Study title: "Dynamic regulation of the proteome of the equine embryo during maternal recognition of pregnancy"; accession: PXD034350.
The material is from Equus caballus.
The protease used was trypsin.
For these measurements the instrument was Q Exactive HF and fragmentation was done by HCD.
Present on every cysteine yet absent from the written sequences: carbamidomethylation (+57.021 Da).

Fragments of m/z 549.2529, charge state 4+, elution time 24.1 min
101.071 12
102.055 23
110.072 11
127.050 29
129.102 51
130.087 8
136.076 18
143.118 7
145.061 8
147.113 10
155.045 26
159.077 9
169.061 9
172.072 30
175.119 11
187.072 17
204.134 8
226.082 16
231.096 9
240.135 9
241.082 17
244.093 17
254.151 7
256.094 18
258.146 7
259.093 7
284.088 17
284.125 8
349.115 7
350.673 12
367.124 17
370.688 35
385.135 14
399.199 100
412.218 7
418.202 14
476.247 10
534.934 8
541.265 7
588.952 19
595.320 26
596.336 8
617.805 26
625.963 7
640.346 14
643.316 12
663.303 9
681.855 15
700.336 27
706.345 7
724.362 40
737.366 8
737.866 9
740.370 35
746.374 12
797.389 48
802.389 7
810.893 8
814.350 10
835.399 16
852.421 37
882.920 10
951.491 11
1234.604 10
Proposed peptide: GNEEGSEEKGPEVQEYREK
Certainty: 99%
Modifications: none
Formula: C90H140N26O38
Calculated monoisotopic mass: 2192.9822 Da
Neutral mass: 2192.982 Da
Order taken from the database: G1-N2, G5-S6, G10-E12, Y16-E18
Annotation:
101.071 12 imm Q
102.055 23 imm E
110.072 11 none
127.050 29 none
129.102 51 y1-H2O
130.087 8 y1-NH3
136.076 18 imm Y
143.118 7 none
145.061 8 none
147.113 10 y1
155.045 26 b2-NH3
159.077 9 none
169.061 9 none
172.072 30 b2
175.119 11 none
187.072 17 none
204.134 8 none
226.082 16 none
231.096 9 none
240.135 9 none
241.082 17 none
244.093 17 none
254.151 7 none
256.094 18 none
258.146 7 y2-H2O
259.093 7 none
284.088 17 b3-NH3
284.125 8 int(GPE)
349.115 7 none
350.673 12 none
367.124 17 none
370.688 35 none
385.135 14 none
399.199 100 none
412.218 7 int(EKGP)
418.202 14 y6-NH3++
476.247 10 y7++
534.934 8 none
541.265 7 none
588.952 19 y15+++
595.320 26 y4
596.336 8 none
617.805 26 y10++
625.963 7 none
640.346 14 none
643.316 12 none
663.303 9 none
681.855 15 y11++
700.336 27 none
706.345 7 y5-H2O
724.362 40 y5
737.366 8 y12-H2O++
737.866 9 y12-NH3++
740.370 35 none
746.374 12 y12++
797.389 48 none
802.389 7 y13-NH3++
810.893 8 y13++
814.350 10 none
835.399 16 y6-NH3
852.421 37 y6
882.920 10 y15++
951.491 11 y7
1234.604 10 y10